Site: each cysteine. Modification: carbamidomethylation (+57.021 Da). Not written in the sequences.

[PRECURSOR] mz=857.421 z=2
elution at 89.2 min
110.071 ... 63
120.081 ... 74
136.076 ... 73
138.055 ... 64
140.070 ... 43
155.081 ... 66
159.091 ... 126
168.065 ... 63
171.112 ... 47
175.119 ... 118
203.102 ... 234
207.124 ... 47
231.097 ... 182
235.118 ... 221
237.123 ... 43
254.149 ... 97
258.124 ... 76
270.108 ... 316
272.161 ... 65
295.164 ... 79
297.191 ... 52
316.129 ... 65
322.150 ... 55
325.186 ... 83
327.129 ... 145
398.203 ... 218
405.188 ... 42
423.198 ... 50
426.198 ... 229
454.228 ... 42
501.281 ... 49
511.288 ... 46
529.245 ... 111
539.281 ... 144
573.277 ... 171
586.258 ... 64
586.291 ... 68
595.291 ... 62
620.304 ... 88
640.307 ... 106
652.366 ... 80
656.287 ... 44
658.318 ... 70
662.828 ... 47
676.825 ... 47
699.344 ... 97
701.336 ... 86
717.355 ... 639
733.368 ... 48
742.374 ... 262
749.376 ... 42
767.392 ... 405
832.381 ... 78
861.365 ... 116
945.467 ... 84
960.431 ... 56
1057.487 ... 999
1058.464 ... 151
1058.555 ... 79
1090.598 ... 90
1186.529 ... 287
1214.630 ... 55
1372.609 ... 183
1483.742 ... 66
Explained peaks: 110.071 = immonium H, 136.076 = immonium Y, 203.102 = a2, 231.097 = b2, 270.108 = int. PGD, 295.164 = y2, 322.150 = int. PHS, 327.129 = int. PGDG, 423.198 = int. PHST, 426.198 = int. PGDGV, 539.281 = int. PGDGVL, 586.258 = int. PHSTY, 620.304 = y5, 656.287 = b7, 699.344 = y6-H2O, 701.336 = b14-H2O^2+, 717.355 = y6, 733.368 = y14-H2O^2+, 742.374 = y14^2+, 832.381 = y7, 945.467 = y8, 1058.555 = y9, 1214.630 = y11, 1483.742 = y14
Putative peptide: TEPGDGVLLDPHSTYL, firm
Explained intensity: 40%
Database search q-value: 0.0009
From protein: Trans-golgi network protein 2 (TGOLN2, A0A3Q2KP35)
Species: Equus caballus
Specificity: one end was not made by the enzyme

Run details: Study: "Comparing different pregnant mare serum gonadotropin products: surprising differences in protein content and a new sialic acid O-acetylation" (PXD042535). The sample analysed here came from Equus caballus. Sample details: material: pregnant mare serum gonadotropin product; product: company D. The enzyme used for digestion was trypsin. The measurements were made on Q Exactive.